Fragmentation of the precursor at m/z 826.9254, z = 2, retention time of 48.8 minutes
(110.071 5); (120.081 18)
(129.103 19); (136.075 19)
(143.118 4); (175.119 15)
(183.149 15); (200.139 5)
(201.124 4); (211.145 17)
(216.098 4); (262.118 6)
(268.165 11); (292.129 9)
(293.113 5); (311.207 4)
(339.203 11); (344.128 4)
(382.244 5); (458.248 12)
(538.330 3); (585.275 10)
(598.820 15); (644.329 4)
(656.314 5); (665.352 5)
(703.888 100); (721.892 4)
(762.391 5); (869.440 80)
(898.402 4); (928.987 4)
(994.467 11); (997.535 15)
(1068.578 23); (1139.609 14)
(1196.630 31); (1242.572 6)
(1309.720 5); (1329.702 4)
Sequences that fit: {"MDPLGAAKPQWPWR": "firm"}
Precursor error: +4.2 ppm
Residues the ladder does not order: M1-D2, P9-Q10, P12-W13
Assignments:
175.119  y1
183.149  PL-28 internal
200.139  AK internal
211.145  PL internal
268.165  PLG internal
339.203  PLGA internal
344.128  b3
458.248  y3
538.330  PLGAAK internal
585.275  b6
598.820  y10^2+
644.329  y4
703.888  y12^2+
869.440  y6
997.535  y7
1068.578  y8
1139.609  y9
1196.630  y10
1309.720  y11

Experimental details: The sample analysed here came from Homo sapiens. Proteins were cut into peptides with trypsin. Fragmentation type: HCD.